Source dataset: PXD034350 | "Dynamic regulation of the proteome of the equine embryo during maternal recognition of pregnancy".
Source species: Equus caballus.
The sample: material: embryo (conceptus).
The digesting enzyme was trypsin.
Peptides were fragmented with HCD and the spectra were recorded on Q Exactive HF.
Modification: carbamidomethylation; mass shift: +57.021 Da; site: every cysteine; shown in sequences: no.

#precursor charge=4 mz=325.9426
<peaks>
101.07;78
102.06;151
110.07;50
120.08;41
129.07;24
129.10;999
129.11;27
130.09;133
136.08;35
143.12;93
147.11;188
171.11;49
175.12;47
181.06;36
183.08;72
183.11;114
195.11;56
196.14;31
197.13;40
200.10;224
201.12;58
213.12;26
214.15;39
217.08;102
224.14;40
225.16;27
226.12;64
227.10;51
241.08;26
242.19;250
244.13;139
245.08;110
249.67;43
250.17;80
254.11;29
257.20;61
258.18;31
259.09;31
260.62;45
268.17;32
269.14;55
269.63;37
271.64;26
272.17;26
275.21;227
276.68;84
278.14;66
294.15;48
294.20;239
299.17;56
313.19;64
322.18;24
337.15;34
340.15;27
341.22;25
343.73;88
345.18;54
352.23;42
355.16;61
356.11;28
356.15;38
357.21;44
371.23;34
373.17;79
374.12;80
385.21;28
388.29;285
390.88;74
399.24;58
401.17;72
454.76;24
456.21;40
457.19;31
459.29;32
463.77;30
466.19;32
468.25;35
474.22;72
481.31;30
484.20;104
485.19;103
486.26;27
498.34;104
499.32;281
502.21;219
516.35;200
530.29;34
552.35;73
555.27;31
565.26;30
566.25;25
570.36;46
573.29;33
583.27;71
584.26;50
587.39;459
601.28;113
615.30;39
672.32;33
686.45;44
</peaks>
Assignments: y1 147.11 | y2 275.21 | y3 388.29 | y4 516.35 | y5 587.39 | y5++ 294.20 | y6 686.45 | y6++ 343.73 | y9++ 530.29 | b2 242.19 | b3 357.21 | b4 486.26 | b5 615.30 | y1-H2O 129.10 | y1-NH3 130.09 | y2-H2O 257.20 | y2-NH3 258.18 | y4-H2O 498.34 | y4-NH3 499.32 | y4-NH3++ 250.17 | y5-NH3 570.36 | y7-H2O++ 399.24 | y8-H2O++ 463.77 | b2-NH3 225.16 | b4-H2O 468.25 | internal VAQ 299.17 | internal AQL 313.19 | internal KDE-H2O 355.16 | internal DEE-H2O 356.11 | internal KDE 373.17 | internal DEE 374.12 | internal KDEE 502.21 | imm Q 101.07 | imm E 102.06
Candidate: LKDEEVAQLKK, probability 0.99
Molecular formula: C57H101N15O19; Mass error: +1.1 ppm; Explained intensity: 58%; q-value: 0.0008; Protein match: L-lactate dehydrogenase (LDHB, A0A3Q2LJK9); Protein positions: 365-375